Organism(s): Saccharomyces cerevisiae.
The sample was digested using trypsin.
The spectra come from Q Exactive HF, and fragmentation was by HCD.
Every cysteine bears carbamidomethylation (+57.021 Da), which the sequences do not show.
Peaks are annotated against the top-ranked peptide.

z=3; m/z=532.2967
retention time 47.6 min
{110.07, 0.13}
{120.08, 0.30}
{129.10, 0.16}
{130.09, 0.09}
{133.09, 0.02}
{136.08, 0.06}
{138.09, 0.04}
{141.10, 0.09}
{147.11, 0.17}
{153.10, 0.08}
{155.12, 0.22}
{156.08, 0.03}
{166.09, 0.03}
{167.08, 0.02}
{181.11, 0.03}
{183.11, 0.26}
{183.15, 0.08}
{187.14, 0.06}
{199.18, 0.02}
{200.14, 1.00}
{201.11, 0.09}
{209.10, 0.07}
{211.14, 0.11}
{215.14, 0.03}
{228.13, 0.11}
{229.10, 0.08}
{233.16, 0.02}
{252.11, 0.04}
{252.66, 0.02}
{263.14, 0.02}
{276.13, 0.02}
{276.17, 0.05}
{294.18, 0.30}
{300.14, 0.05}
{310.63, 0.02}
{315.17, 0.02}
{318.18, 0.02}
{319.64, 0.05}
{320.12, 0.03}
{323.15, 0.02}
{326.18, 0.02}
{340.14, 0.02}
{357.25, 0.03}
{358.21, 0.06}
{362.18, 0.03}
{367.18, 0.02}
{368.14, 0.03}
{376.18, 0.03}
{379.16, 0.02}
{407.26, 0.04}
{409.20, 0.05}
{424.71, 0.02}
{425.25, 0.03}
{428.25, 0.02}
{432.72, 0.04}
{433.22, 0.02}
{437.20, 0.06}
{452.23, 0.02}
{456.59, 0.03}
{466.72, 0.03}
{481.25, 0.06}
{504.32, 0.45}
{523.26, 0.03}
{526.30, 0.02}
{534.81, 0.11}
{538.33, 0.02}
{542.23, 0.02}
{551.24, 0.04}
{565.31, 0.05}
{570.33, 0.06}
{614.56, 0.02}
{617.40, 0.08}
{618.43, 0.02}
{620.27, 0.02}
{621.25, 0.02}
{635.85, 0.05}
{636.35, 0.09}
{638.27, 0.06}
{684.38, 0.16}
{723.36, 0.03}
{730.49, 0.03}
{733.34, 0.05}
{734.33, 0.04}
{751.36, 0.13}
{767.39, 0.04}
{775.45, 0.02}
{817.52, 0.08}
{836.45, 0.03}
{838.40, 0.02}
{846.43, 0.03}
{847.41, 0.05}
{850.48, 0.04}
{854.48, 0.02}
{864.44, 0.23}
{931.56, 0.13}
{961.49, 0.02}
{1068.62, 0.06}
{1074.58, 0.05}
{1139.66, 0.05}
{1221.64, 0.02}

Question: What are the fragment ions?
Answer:
  110.07 imm. H
  120.08 imm. F
  129.10 y1-H2O
  130.09 y1-NH3
  147.11 y1
  181.11 internal-AH-CO
  183.15 internal-LP-CO
  200.14 a2
  201.11 internal-PM-CO
  209.10 internal-AH
  211.14 internal-LP
  228.13 b2
  229.10 internal-PM
  252.11 internal-HN
  252.66 y4 2+
  276.17 y2-H2O
  294.18 y2
  300.14 internal-PMA
  315.17 internal-NSL
  323.15 internal-AHN
  340.14 internal-MAH
  358.21 internal-PLF
  407.26 y3
  428.25 internal-NSLL
  437.20 internal-PMAH
  452.23 internal-HNSL
  456.59 y12 3+
  504.32 y4
  534.81 y9 2+
  551.24 internal-PMAHN
  570.33 y10 2+
  617.40 y5
  635.85 y11 2+
  638.27 internal-PMAHNS
  684.38 y12 2+
  730.49 y6
  817.52 y7
  931.56 y8
  1068.62 y9
  1139.66 y10

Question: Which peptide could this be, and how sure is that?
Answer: NLPMAHNSLLPLFK
How sure: 0.99